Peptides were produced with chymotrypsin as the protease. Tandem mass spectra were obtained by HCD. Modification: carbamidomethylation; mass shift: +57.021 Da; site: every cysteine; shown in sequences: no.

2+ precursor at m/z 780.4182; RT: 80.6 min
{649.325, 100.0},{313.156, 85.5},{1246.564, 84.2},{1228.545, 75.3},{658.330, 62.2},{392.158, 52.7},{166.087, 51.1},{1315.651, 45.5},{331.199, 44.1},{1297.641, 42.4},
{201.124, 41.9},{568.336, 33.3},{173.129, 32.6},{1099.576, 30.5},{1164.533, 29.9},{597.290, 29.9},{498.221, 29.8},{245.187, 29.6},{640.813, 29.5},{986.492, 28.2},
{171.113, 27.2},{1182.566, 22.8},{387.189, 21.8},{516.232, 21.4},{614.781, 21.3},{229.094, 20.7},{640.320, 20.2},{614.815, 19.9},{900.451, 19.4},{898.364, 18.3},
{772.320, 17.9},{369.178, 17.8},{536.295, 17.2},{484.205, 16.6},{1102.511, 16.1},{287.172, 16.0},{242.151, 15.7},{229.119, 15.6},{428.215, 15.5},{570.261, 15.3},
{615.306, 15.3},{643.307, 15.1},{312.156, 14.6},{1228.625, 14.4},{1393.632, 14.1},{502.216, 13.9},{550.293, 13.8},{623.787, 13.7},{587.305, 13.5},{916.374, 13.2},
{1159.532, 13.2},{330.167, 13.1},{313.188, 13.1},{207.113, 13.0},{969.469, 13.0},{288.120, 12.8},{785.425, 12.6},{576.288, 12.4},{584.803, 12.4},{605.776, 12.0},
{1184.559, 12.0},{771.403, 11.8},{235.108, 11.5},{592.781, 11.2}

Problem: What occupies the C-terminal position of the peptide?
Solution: L/I = leucine or isoleucine.

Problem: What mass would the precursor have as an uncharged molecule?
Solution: 1558.822 Da, found by subtracting 1.00728 from the m/z and multiplying the difference by 2.

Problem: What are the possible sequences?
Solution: LGAGENTKTNLESIL
Confidence in the match: confident
Lower-ranked matches: none found

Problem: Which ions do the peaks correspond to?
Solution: 171.113 b(2)+; 242.151 b(3)+; 245.187 y(2)+; 312.156 internal LES-H2O; 313.188 internal TKT-H2O; 330.167 internal LES; 331.199 internal TKT; 428.215 b(5)+; 550.293 b(11)++; 614.815 b(12)++; 643.307 b(7)+; 649.325 b(13)-H2O++; 658.330 b(13)++; 771.403 b(8)+; 969.469 b(10)-NH3+; 986.492 b(10)+; 1099.576 b(11)+; 1228.625 b(12)+; 1297.641 b(13)-H2O+; 1315.651 b(13)+